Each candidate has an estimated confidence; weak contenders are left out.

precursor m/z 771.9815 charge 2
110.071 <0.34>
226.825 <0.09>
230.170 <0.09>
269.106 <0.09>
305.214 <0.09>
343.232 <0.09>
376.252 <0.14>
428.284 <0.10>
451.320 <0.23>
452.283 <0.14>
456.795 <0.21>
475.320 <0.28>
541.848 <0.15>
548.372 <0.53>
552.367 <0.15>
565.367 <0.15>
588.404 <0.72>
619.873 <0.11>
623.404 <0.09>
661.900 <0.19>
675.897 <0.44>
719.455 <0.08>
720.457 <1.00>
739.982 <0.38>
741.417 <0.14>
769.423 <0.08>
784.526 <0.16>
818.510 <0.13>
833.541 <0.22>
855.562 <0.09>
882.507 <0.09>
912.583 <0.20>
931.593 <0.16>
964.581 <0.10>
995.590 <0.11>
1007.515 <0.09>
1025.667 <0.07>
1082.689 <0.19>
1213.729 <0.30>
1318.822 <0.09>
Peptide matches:
1. [+304.2071]-FLGM[+15.9949]IIPK[+304.2071] (confident, 99%)
Theoretical neutral mass: 1541.9501 Da
Error: -1.0 ppm
Protein: Acyl-coenzyme A dehydrogenase (Bd2174, Q6ML47)
Residues: 175-182
Taxon: Bdellovibrio bacteriovorus
Order not fixed by the main ion series: G3-M4
Ion assignments:
y1 451.32
y2 548.37
b1 452.28
b2 565.37
b4 769.42
b5 882.51
b6 995.59
b5-CH4SO 818.51
b6-CH4SO 931.59
precursor-CH4SO++ 739.98
intact tag 305.21
Another precursor seems to contribute: [+304.2071]-AVIPVAGLGMHMLPATK[+304.2071]/3 at m/z 772.13, with b2 475.32, y2 552.37, b3 588.40, y3 623.40, y4 720.46, b5 784.53, y5 833.54, b6 855.56, b7 912.58, y6 964.58, b8 1025.67, b9 1082.69, b10 1213.73

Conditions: The sample material stems from Bdellovibrio bacteriovorus HD100. Conditions of this sample: strain: HD100 and K-12 MG1655; material: cell pellet; genotype: wild type; medium: Ca/HEPES buffer. Digestion was done with trypsin. Acquisition was done on Orbitrap Fusion Lumos.